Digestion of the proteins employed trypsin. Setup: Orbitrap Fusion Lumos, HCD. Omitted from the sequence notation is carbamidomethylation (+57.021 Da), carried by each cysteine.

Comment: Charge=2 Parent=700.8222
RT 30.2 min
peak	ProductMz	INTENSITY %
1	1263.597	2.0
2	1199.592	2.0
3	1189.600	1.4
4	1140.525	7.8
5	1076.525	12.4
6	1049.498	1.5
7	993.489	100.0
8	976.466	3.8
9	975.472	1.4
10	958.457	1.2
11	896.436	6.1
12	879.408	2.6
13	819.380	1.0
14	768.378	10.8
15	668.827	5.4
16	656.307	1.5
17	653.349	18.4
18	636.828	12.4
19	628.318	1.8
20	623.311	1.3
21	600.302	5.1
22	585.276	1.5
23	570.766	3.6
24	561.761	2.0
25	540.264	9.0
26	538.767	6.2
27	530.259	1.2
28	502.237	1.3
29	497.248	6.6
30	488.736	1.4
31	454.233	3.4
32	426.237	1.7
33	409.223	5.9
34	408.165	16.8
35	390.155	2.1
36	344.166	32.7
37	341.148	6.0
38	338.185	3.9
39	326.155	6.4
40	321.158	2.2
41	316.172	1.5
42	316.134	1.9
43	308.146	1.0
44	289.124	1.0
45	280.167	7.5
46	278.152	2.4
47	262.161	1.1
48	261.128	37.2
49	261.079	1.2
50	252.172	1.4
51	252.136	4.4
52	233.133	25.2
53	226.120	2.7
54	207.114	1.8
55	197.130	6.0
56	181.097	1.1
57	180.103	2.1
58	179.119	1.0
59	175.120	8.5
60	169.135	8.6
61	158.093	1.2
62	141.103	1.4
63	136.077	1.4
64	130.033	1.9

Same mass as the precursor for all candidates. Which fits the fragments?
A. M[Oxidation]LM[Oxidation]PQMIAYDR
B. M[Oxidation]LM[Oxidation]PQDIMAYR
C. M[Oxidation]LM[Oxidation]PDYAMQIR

M[Oxidation]LM[Oxidation]PQDIMAYR, candidate B. b and y ions matched to peaks: 9 for A, 13 for B and 8 for C.

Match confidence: near certain, 99%
Explained peaks: {"993.489": "y8", "261.128": "b2", "344.166": "b3-64", "233.133": "a2", "653.349": "y5", "408.165": "b3", "1076.525": "y9-64", "768.378": "y6", "540.264": "y4", "175.120": "y1", "1140.525": "y9", "497.248": "y8^2+", "538.767": "y9-64^2+", "896.436": "y7", "341.148": "internal PQD", "197.130": "b2-64", "409.223": "y3", "668.827": "precursor-64^2+", "338.185": "y2", "976.466": "y8-17", "570.766": "y9^2+", "454.233": "internal PQDI", "226.120": "internal PQ", "879.408": "y7-17", "321.158": "y2-17", "390.155": "b3-18", "561.761": "y9-18^2+", "316.172": "internal IMA", "585.276": "internal PQDIM", "656.307": "internal PQDIMA", "488.736": "y8-17^2+", "975.472": "y8-18", "136.077": "imm Y", "158.093": "y1-17"}